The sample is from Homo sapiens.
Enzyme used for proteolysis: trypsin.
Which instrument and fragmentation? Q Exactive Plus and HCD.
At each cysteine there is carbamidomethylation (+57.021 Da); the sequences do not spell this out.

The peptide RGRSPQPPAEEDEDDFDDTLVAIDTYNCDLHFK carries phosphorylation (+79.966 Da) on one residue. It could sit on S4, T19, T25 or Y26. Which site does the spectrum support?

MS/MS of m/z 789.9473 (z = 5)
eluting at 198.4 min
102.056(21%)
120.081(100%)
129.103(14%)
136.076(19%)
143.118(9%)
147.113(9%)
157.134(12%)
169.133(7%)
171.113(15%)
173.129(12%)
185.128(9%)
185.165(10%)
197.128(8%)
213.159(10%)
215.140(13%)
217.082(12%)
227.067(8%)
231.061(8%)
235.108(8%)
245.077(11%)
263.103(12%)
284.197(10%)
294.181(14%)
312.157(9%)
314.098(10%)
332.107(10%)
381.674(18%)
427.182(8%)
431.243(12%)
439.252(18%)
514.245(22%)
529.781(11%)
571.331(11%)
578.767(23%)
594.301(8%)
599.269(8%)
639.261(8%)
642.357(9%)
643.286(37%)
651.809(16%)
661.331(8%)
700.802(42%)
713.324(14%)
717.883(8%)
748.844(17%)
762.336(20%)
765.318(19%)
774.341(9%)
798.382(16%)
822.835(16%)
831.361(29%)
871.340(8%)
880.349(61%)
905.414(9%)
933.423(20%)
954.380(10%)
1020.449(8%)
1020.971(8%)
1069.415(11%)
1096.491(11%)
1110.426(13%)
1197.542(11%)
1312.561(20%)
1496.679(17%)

The modification is placed on S4, which gives RGRS[Phospho]PQPPAEEDEDDFDDTLVAIDTYNCDLHFK. A fit to b11^2+ at 643.286, b12^2+ at 700.802 and b15^2+ at 880.349 is obtained with S4 and not with T19. The ions b11^2+ at 643.286, b12^2+ at 700.802 and b15^2+ at 880.349 fit S4 and not T25. With the modification on S4 there is a fit to b11^2+ at 643.286, b12^2+ at 700.802 and b15^2+ at 880.349; with it on Y26 there is not.

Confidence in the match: very high, 99%
Peak labels: imm. F (120.08), b15^2+ (880.35), b12^2+ (700.80), b11^2+ (643.29), b15-98^2+ (831.36), b10^2+ (578.77), b9^2+ (514.25), imm. E (102.06), y10 (1312.56), b6 (762.34), y7 (933.42), imm. Y (136.08), b13^2+ (765.32), b4-98 (439.25), b6^2+ (381.67), y12^2+ (748.84), y12 (1496.68), b14^2+ (822.84), y13^2+ (798.38), b12-98^2+ (651.81), internal-VA (171.11), y2 (294.18), y1-18 (129.10), y11^2+ (713.32), b19-18^2+ (1110.43), internal-TL (215.14), internal-AI-28 (157.13), internal-DF (263.10), internal-DT (217.08), y3 (431.24), y9 (1197.54), y8 (1096.49), b10-98^2+ (529.78), internal-ED (245.08), internal-LV-28 (185.17), internal-DDT-18 (314.10), internal-LVA (284.20), internal-LV (213.16), internal-DDT (332.11), internal-VA-28 (143.12), internal-AI (185.13), y1 (147.11), b11-98^2+ (594.30), internal-TL-18 (197.13), internal-ED-18 (227.07), b15-18^2+ (871.34), internal-DD (231.06), internal-PAEE (427.18), internal-PPAEED (639.26), internal-DF-28 (235.11), y9^2+ (599.27)